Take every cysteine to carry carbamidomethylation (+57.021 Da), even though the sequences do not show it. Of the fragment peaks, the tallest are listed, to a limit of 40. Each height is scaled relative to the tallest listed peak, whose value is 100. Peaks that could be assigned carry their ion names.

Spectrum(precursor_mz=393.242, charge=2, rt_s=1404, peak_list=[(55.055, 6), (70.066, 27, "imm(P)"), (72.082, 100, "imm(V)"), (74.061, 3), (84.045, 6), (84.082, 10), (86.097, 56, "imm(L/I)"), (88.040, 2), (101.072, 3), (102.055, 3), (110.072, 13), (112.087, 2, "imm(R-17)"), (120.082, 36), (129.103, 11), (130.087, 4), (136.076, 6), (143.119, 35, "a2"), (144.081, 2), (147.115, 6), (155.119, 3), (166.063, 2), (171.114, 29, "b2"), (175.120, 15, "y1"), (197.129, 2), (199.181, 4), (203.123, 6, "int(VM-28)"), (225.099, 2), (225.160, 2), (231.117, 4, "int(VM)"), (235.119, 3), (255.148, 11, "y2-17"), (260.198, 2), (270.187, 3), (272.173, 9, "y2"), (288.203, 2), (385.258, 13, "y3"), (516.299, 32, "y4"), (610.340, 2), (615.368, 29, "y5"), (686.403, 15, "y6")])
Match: VAVMLPR
Match confidence: very high, 99%
Mods: none; Molecular formula: C35H64N10O8S; Theoretical neutral mass: 784.4629 Da; Explained intensity: 73%; Backbone bonds with an ion: 6 of 6; Source protein: Acyl-coenzyme A synthetase ACSM2B, mitochondrial (ACSM2B, Q68CK6); Protein positions: 109-115; Taxon: Homo sapiens; Neutral mass: 784.469 Da

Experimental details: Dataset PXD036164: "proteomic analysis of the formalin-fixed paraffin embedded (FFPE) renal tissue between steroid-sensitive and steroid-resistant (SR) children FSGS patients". Origin (species): Homo sapiens. Sample conditions: material: kidney biopsy, formalin-fixed paraffin-embedded; clinical group: focal segmental glomerulosclerosis (children). Proteolysis: trypsin. Fragment spectra were generated by HCD and measured on Q Exactive HF.